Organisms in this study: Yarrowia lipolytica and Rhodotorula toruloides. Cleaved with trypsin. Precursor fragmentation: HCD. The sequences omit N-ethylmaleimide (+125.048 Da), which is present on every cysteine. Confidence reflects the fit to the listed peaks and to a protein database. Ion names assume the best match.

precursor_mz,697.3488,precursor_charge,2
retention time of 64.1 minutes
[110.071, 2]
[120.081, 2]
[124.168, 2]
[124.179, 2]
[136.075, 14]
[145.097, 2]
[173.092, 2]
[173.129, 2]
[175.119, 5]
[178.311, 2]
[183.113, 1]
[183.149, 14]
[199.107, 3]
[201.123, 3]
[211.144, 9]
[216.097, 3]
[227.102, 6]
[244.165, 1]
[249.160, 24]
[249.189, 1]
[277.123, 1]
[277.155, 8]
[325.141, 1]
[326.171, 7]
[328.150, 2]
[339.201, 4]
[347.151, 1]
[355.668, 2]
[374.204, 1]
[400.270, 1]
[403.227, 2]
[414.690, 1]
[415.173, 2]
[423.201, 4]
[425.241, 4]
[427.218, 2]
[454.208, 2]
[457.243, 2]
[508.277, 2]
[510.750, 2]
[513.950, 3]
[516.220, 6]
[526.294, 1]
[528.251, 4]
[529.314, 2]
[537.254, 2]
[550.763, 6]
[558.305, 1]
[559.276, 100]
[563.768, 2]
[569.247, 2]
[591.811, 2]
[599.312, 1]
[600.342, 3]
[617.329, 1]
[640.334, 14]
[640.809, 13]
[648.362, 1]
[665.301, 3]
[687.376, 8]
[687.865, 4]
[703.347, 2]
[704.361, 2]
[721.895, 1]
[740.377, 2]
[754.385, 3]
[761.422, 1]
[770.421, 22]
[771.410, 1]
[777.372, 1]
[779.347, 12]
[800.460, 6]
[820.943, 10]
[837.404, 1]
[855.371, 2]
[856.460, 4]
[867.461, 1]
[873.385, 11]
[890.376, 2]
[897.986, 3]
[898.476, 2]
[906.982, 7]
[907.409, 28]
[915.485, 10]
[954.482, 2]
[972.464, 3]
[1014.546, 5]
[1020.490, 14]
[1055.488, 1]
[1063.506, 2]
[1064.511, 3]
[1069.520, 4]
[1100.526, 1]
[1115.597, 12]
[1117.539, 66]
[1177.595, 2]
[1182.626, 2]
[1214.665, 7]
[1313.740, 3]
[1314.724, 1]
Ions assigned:
- imm(Y), 136.075
- y1, 175.119
- PL-CO internal, 183.149
- PL internal, 211.144
- a2, 249.160
- b2, 277.155
- PLQ internal, 339.201
- b3, 374.204
- y6^2+, 454.208
- y7^2+, 510.750
- y8-NH3^2+, 550.763
- y8^2+, 559.276
- y9^2+, 640.809
- y4, 665.301
- y5, 779.347
- y6-NH3, 890.376
- y6, 907.409
- y7, 1020.490
- y8-NH3, 1100.526
- y8, 1117.539
Proposed peptide: IYPLQNCYVR
Conf.: 99%
Mods: only the fixed ones; Formula: C64H96N16O17S; Monoisotopic mass: 1392.6860 Da; Precursor mass error: -2.1 ppm; Share of listed intensity explained: 55%; Bond coverage: 7 of 9; Source protein: Small ribosomal subunit protein eS1 (RPS1, A0A2T0A0D2); Protein positions: 204-213; Measured neutral mass: 1392.683 Da